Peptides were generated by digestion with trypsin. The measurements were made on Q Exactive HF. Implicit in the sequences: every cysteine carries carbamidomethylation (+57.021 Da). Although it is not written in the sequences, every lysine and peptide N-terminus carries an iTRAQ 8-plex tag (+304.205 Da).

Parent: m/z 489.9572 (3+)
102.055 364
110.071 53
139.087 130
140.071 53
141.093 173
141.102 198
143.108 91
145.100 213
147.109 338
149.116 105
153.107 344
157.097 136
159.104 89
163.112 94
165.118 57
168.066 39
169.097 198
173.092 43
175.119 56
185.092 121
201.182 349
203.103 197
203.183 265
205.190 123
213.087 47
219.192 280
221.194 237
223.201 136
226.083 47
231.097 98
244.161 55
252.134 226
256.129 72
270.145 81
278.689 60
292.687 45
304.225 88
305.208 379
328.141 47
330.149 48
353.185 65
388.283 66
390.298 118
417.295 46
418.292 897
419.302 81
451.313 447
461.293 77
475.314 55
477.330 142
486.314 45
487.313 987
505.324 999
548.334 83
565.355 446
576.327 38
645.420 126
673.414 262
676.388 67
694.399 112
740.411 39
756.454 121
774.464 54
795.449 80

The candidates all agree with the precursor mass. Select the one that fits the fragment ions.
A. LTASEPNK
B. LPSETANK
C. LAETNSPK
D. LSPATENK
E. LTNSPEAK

Choice D (LSPATENK). In terms of matched b and y ions, the counts are 3 for A, 3 for B, 2 for C, 8 for D and 2 for E.

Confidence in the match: near certain, 99%
Fragment assignments: [(102.055, "imm E"), (141.102, "int PA-28"), (157.097, "int SP-28"), (169.097, "int PA"), (173.092, "int AT"), (185.092, "int SP"), (203.103, "int TE-28"), (213.087, "int TE-18"), (231.097, "int TE"), (252.134, "int PAT-18"), (256.129, "int SPA"), (270.145, "int PAT"), (305.208, "cleaved tag"), (390.298, "a1"), (418.292, "b1"), (451.313, "y1"), (477.330, "a2"), (487.313, "b2-18"), (505.324, "b2"), (548.334, "y2-17"), (565.355, "y2"), (645.420, "a4"), (673.414, "b4"), (676.388, "y3-18"), (694.399, "y3"), (756.454, "b5-18"), (774.464, "b5"), (795.449, "y4")]